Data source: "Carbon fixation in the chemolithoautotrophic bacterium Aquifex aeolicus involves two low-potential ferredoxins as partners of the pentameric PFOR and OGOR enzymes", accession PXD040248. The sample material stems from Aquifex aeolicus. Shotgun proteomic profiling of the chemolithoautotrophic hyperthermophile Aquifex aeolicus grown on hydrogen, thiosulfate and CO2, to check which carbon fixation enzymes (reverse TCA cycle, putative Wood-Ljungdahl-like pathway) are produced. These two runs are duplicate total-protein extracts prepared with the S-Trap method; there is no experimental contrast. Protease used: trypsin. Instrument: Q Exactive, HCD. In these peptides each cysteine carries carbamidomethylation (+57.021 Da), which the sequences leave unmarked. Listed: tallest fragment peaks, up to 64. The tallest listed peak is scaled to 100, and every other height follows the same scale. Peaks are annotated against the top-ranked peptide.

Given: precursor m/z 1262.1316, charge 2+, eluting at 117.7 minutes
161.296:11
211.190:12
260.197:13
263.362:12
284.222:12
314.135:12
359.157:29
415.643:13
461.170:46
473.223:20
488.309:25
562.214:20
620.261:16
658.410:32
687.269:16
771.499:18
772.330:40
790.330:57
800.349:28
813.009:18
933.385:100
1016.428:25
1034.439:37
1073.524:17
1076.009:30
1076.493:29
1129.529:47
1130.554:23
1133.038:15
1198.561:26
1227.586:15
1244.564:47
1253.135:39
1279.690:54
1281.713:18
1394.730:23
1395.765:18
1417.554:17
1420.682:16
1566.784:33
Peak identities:
y2	260.197
y4	488.309
y6	658.410
y7	771.499
y11	1279.690
y12	1394.730
y14	1566.784
b4	359.157
b11	1129.529
b12	1244.564
b20^2+	1076.009
parent-H2O^2+	1253.135
Peptide: ASEALEDLKGDN(deam)HDQQLGIDIIK
Estimated confidence: probable, 90%
Molecular formula: C107H175N29O41
Intensity explained: 36%
Backbone bonds with an ion: 9 of 22
Source protein: Chaperonin GroEL (groEL, O67943)
Residues whose order the peaks leave open: A1-A4, L5-K9, G10-D11, H13-Q16, G18-I19, I22-K23